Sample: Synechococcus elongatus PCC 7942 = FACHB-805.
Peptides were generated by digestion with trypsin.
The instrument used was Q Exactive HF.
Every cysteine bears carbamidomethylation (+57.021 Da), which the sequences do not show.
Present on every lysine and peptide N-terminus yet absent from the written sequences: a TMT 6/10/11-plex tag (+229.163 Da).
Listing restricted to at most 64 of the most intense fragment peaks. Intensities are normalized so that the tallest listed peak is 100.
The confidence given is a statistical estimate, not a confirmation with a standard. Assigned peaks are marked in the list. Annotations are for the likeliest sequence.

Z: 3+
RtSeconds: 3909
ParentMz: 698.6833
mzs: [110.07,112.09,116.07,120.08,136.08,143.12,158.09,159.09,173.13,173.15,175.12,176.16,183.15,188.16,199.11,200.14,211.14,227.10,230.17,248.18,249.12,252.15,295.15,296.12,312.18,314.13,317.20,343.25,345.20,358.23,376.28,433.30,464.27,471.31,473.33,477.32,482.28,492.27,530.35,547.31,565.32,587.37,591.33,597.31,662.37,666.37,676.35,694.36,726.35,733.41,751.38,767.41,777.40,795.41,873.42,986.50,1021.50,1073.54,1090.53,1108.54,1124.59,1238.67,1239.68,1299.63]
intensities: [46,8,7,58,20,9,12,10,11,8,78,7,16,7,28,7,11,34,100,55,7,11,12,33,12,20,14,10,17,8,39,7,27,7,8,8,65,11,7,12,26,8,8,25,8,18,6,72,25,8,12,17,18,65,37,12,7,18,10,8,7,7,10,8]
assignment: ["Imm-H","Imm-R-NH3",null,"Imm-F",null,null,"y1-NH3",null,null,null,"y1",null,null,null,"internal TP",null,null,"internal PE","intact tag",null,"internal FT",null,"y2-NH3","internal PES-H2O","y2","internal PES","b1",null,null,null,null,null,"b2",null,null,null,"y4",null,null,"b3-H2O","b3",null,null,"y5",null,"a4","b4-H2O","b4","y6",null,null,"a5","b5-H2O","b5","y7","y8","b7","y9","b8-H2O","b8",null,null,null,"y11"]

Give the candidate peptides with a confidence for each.
1) SFTETPESLFEDGIHR, probability 99%

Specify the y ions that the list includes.
y1, y2, y4, y5, y6, y7, y8, y9 and y11.

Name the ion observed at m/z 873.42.
m/z 873.42 is assigned as y7, that is, the last 7 residues (FEDGIHR), charge 1+.

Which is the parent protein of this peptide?
TPR repeat (Synpcc7942_0910, Q31PS9), residues 2 to 17.

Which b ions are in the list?
b1, b2, b3, b4, b5, b7 and b8.